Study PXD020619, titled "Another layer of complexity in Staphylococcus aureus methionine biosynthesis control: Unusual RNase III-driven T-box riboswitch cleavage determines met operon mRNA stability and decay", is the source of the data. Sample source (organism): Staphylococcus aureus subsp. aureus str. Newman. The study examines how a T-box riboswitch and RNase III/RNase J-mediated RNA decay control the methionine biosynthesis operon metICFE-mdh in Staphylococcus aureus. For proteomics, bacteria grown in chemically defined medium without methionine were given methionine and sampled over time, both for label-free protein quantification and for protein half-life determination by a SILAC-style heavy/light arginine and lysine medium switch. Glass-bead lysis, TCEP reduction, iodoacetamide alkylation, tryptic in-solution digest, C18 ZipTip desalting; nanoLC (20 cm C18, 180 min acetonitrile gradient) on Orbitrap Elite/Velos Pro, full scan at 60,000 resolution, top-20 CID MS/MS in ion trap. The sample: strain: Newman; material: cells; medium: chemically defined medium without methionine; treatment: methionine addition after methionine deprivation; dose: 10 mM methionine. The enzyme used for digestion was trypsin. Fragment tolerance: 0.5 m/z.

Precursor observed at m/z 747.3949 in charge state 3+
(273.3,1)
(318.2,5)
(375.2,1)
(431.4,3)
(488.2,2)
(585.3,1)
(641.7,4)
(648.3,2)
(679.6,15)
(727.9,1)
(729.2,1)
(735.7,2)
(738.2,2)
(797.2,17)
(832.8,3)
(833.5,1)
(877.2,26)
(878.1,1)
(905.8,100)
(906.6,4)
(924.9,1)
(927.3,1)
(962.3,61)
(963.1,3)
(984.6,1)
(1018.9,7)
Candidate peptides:
1. GFIIGC(cam)PVAYSMGIGFAPVRK | 0.90
Mods: carbamidomethylation on C6
Monoisotopic mass: 2239.1646 Da
Error: -0.8 ppm
From protein: Adenine phosphoribosyltransferase (apt, A6QHH7)
Position in protein: 59-79
Species: Staphylococcus aureus
Precursor neutral mass: 2239.163 Da
Residues the ladder does not order: G1-F2, P7-K21
Ions assigned: 318.2 = b3+, 431.4 = b4+, 488.2 = b5+, 641.7 = y18+++, 648.3 = b6+, 679.6 = y19+++, 797.2 = y15++, 877.2 = y16++, 905.8 = y17++, 962.3 = y18++, 1018.9 = y19++